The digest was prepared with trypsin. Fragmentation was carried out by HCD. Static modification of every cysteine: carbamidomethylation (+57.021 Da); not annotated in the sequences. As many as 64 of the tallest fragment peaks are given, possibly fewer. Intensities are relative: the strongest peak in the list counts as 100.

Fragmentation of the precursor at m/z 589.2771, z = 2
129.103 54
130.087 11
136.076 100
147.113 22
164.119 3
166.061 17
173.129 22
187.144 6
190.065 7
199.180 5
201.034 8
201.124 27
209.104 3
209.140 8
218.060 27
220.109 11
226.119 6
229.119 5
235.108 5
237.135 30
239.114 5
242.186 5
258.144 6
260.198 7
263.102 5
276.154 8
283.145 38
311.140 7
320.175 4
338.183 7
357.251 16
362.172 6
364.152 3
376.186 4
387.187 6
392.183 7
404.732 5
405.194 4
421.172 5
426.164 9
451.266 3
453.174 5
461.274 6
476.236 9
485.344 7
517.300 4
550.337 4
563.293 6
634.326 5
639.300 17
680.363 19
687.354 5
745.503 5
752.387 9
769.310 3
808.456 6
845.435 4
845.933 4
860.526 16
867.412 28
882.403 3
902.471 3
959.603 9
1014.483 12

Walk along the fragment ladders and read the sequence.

Neutral mass 1176.540 Da (precursor m/z 589.2771, 2+).

y series read C-terminus first; origin at water plus a proton (19.018):
y1 147.113: +128.095 = K
y2 276.154: +129.041 = E
y3 405.194: +129.040 = E
y4 476.236: +71.042 = A
y5 639.300: +163.064 = Y
y6 752.387: +113.087 = L/I
y7 867.412: +115.025 = D
y8 1014.483: +147.071 = F
Beyond the last y ion, up to the whole peptide (MH+): 163.06 = Y

The b series goes from the N-terminus, and its starting value is a proton (1.007):
b2 311.140: +310.133 = possibly F + Y
b3 426.164: +115.024 = D

The matched peptide is YFDIYAEEK, calculated mass 1176.534 Da. The mass differences alone cannot distinguish L from I.

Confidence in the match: firm
Annotated peaks: {"129.103": "y1-H2O", "130.087": "y1-NH3", "136.076": "imm Y", "147.113": "y1", "258.144": "y2-H2O", "276.154": "y2", "283.145": "a2", "311.140": "b2", "364.152": "internal YAE", "376.186": "internal FDI", "387.187": "y3-H2O", "392.183": "internal DIY", "405.194": "y3", "426.164": "b3", "476.236": "y4", "639.300": "y5", "752.387": "y6", "867.412": "y7", "1014.483": "y8"}
Likely co-fragmented peptide: VHTVLISTQHAEDIKYEQLK, 4+, precursor 588.82. Ions: b2 237.135, y2 260.198, b3 338.183, y4 517.300, b5 550.337, y5 680.363, y6 808.456